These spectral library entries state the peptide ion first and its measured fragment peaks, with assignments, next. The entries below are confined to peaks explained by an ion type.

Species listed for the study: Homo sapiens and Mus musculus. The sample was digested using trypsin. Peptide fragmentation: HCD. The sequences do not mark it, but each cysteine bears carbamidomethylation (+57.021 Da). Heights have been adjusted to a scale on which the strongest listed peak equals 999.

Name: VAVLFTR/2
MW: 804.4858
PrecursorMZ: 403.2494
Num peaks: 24
120.081 728 Imm-F
143.118 743 a2
158.093 38 y1-NH3
171.113 807 b2
175.119 172 y1
185.165 155 internal VL-CO
213.159 84 internal VL
221.128 55 internal FT-CO
233.165 139 internal LF-CO
242.186 40 a3
249.124 33 internal FT
259.140 83 y2-NH3
261.160 41 internal LF
270.181 118 b3
276.167 97 y2
284.197 29 internal AVL
405.224 75 y3-H2O
406.212 121 y3-NH3
423.235 555 y3
519.293 49 y4-NH3
536.318 822 y4
618.366 23 y5-NH3
635.387 999 y5
706.425 769 y6
Conf.: near certain

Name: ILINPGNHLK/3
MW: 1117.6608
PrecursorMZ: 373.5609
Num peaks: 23
110.071 278 Imm-H
129.102 323 y1-H2O
130.086 247 y1-NH3
147.113 334 y1
199.180 999 a2
200.139 64 internal IN-CO
227.175 393 b2
228.134 193 internal IN
251.150 66 internal HL
260.198 62 y2
333.190 447 y6^2
381.699 96 y7-NH3^2
390.209 190 y7^2
397.254 66 y3
406.184 102 internal PGNH
503.290 80 y9^2
511.292 55 y4
519.264 161 internal PGNHL
568.319 159 y5
648.346 125 y6-NH3
665.372 974 y6
762.395 97 y7-NH3
779.415 356 y7
Conf.: near certain

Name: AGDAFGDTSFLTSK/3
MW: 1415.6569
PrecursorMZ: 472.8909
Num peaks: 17
120.081 999 Imm-F
129.066 190 b2
129.102 390 y1-H2O
130.086 122 y1-NH3
147.113 307 y1
161.092 75 internal TS-CO
189.087 73 internal TS
216.136 68 y2-H2O
234.144 108 y2
244.093 246 b3
315.131 93 b4
335.193 177 y3
448.279 105 y4
595.341 247 y5
682.377 179 y6
937.464 111 y9-H2O
955.480 96 y9
Conf.: near certain